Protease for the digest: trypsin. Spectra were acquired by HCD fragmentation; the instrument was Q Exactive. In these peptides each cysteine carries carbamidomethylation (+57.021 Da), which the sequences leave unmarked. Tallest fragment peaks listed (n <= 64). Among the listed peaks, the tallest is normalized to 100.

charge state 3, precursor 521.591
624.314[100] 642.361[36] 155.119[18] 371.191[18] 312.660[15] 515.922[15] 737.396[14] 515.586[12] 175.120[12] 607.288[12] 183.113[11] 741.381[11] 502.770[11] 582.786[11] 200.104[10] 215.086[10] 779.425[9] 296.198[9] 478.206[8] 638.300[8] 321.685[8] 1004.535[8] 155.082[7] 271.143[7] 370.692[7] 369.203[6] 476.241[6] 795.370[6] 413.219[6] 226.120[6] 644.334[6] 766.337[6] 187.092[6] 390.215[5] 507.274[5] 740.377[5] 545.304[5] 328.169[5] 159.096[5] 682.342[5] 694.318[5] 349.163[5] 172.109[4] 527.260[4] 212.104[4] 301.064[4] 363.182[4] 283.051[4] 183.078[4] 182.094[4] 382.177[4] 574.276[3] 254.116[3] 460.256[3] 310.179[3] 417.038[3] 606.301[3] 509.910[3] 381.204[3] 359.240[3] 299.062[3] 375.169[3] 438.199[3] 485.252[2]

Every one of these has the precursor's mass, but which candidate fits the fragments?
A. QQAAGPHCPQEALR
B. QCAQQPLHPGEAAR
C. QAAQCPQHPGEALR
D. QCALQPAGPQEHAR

QAAQCPQHPGEALR, choice C. Matching the b and y ions to the spectrum gives 3 for A, 1 for B, 13 for C and 1 for D.

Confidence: firm
Matched peaks: 172.109 = a_2, 175.120 = y_1, 182.094 = b_2-H2O, 183.078 = b_2-NH3, 200.104 = b_2, 254.116 = b_3-NH3, 271.143 = b_3, 321.685 = y_6++, 359.240 = y_3, 363.182 = int. PQH, 381.204 = y_7-H2O++, 382.177 = b_4-NH3, 390.215 = y_7++, 502.770 = y_9++, 515.586 = prec-H2O+++, 515.922 = prec-NH3+++, 545.304 = y_5, 574.276 = y_10-NH3++, 582.786 = y_10++, 638.300 = y_11-NH3++, 642.361 = y_6, 682.342 = y_12++, 766.337 = b_7-H2O, 779.425 = y_7, 1004.535 = y_9